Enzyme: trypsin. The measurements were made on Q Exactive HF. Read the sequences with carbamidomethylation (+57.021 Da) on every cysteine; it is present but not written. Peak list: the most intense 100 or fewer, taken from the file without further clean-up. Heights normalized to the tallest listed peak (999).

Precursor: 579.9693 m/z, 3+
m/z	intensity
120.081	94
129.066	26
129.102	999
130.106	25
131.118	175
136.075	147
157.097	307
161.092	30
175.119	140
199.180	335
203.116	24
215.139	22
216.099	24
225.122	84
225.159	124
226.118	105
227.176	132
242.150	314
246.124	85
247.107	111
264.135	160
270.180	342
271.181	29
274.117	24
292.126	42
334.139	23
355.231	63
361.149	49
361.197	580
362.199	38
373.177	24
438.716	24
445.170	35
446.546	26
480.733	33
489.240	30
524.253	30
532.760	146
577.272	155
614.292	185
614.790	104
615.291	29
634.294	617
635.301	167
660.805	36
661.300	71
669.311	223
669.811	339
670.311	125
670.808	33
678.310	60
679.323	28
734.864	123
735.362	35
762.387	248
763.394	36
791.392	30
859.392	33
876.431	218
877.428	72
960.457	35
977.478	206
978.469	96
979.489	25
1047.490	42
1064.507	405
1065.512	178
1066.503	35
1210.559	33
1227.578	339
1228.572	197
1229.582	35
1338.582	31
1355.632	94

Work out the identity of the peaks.
129.102 -> a2, 634.294 -> y5, 361.197 -> y2, 1064.507 -> y9, 270.180 -> b3, 669.811 -> y11-NH3++, 1227.578 -> y10, 199.180 -> int LL-CO, 242.150 -> int LQ, 157.097 -> b2, 762.387 -> y6, 669.311 -> y11-H2O++, 876.431 -> y7, 977.478 -> y8, 1228.572 -> y10 isotope, 614.292 -> y10++, 1065.512 -> y9 isotope, 635.301 -> y5 isotope, 264.135 -> int QY-CO, 577.272 -> y4, 136.075 -> imm Y, 532.760 -> y9++, 175.119 -> y1, 227.176 -> int LL, 670.311 -> y11-NH3++ isotope, 734.864 -> y12++, 614.790 -> y10++ isotope, 1355.632 -> y11, 877.428 -> y7 isotope, 355.231 -> int LLQ, 1047.490 -> y9-NH3, 292.126 -> int QY, 362.199 -> y2 isotope, 763.394 -> y6 isotope, 960.457 -> y8-NH3, 1229.582 -> y10 2nd isotope, 735.362 -> y12++ isotope, 670.808 -> y11-NH3++ 2nd isotope, 480.733 -> y8-NH3++, 1210.559 -> y10-NH3, 489.240 -> y8++, 615.291 -> y10++ 2nd isotope, 271.181 -> b3 isotope, 130.106 -> a2 isotope, 438.716 -> y7++, 216.099 -> int TN

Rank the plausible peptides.
#1 GVLLQYSTNKGSEWR | very strong

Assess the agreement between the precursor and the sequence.
Calc. m/z 579.9688, error +0.9 ppm.